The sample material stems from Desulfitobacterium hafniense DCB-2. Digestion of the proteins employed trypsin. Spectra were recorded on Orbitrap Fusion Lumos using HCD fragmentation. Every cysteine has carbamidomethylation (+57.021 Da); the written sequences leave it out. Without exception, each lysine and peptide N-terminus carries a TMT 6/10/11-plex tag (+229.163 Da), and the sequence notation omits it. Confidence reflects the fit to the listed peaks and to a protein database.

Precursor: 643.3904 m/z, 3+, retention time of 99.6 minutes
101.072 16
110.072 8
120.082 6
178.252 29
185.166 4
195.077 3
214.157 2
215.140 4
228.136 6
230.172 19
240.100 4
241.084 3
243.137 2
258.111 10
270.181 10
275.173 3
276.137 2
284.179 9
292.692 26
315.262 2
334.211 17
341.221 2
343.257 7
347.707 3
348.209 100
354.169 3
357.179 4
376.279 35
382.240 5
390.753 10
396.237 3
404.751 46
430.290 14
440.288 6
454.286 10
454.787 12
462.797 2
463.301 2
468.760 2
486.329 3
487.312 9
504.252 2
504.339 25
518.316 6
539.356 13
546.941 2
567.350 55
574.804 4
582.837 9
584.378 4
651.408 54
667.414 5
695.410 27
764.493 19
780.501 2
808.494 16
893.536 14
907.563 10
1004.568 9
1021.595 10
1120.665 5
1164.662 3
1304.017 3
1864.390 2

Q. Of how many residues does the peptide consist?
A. 12 amino acid residues.

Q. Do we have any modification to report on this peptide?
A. No reportable modification.

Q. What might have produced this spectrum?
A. LSHQLVQEIFQK (very high)

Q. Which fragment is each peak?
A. 348.209 b4^2 | 567.350 b3 | 651.408 y3 | 404.751 b5^2 | 376.279 y1 | 695.410 b4 | 504.339 y2 | 230.172 whole tag | 764.493 y4 | 808.494 b5 | 101.072 imm. Q | 893.536 y5 | 430.290 b2 | 539.356 a3 | 907.563 b6 | 258.111 int. QE | 1021.595 y6 | 454.286 b6^2 | 284.179 b3^2 | 1004.568 y6-NH3 | 582.837 b8^2 | 487.312 y2-NH3 | 110.072 imm. H | 343.257 b1 | 120.082 imm. F | 518.316 b7^2 | 228.136 int. VQ | 1120.665 y7 | 667.414 a4 | 357.179 int. VQE | 215.140 int. EI-CO | 240.100 int. QE-H2O | 1164.662 b8 | 396.237 b5-NH3^2 | 275.173 b3-H2O^2 | 486.329 y2-H2O | 276.137 int. FQ | 780.501 a5 | 315.262 a1 | 341.221 int. QLV | 243.137 int. EI

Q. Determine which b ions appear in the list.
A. b1, b2, b3, b4, b5, b6, b7 and b8.

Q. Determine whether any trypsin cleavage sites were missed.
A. There are none.

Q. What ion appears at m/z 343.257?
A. m/z: 343.257 | Ion: b1 | Description: the first residue (L), charge 1+

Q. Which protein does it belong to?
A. Hydrogenase expression/formation protein HypE (Dhaf_3633, B8FQW3), residues 14 to 25.